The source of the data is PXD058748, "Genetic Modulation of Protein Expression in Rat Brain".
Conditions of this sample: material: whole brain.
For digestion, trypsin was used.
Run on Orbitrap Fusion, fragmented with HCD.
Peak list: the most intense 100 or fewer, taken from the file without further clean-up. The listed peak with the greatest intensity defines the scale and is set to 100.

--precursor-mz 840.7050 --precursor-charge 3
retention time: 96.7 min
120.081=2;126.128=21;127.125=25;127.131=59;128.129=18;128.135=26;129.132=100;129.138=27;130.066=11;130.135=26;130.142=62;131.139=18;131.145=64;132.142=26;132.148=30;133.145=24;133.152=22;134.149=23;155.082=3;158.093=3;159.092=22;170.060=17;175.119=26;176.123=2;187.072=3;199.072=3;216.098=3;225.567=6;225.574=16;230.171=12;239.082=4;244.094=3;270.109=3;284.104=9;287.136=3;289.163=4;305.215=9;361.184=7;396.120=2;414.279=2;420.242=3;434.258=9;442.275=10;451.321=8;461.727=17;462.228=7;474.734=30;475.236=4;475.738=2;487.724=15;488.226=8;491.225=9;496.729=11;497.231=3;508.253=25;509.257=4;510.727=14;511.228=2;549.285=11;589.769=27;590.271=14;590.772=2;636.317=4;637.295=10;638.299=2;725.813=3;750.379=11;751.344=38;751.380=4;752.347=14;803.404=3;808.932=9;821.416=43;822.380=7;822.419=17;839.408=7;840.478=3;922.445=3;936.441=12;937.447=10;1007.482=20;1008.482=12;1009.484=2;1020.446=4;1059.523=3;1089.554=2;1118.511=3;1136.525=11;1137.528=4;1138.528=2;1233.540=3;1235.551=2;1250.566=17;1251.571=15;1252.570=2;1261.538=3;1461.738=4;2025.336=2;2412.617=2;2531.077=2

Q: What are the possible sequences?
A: [TMTpro]-EDSDAM[Oxidation]DWNEADALEFGER
Reliability: 90%
Could also be: none found

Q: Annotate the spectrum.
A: 120.081 immonium F, 126.128 reporter, 127.125 reporter, 127.131 reporter, 128.129 reporter, 128.135 reporter, 129.132 reporter, 129.138 reporter, 130.135 reporter, 130.142 reporter, 131.139 reporter, 131.145 reporter, 132.142 reporter, 132.148 reporter, 133.145 reporter, 133.152 reporter, 134.149 reporter, 158.093 y1-NH3, 159.092 immonium W, 175.119 y1, 176.123 y1 13C, 187.072 int DA, 216.098 int NE-CO, 244.094 int NE, 287.136 y2-NH3, 305.215 whole tag, 361.184 y3, 434.258 b1, 491.225 y4-NH3, 508.253 y4, 509.257 y4 13C, 549.285 b2, 636.317 b3, 637.295 y5, 638.299 y5 13C, 750.379 y6, 751.344 b4, 751.380 y6 13C, 752.347 b4 13C, 803.404 y7-H2O, 821.416 y7, 822.380 b5, 822.419 y7 13C, 936.441 y8, 937.447 y8 13C, 1007.482 y9, 1008.482 y9 13C, 1009.484 y9 13C2, 1020.446 b7-CH4SO, 1118.511 y10-H2O, 1136.525 y10, 1137.528 y10 13C, 1138.528 y10 13C2, 1233.540 y11-NH3, 1250.566 y11, 1251.571 y11 13C, 1252.570 y11 13C2

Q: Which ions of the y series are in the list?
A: y1, y3, y4, y5, y6, y7, y8, y9, y10 and y11.

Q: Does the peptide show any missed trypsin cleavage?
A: None present.

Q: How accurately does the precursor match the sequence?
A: By calculation the m/z is 840.6979, which means an error of +8.4 ppm.